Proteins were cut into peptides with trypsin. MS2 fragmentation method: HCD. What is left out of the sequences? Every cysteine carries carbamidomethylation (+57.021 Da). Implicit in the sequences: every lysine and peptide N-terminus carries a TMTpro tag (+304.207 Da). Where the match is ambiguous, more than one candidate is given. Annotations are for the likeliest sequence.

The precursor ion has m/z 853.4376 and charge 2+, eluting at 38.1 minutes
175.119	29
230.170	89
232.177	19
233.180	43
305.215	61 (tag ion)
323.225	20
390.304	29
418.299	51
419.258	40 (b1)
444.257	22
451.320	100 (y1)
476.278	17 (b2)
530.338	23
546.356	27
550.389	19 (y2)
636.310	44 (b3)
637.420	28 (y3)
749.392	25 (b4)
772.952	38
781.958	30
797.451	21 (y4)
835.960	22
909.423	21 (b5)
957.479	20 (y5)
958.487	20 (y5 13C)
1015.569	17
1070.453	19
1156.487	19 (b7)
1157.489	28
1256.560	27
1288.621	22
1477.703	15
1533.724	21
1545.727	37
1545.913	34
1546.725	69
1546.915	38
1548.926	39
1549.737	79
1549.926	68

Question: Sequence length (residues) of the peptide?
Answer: The peptide has 9 residues.

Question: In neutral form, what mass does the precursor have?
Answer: Applying (m/z − 1.00728) × 2 yields 1704.861 Da.

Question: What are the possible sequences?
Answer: NGCLCCSVK - 99%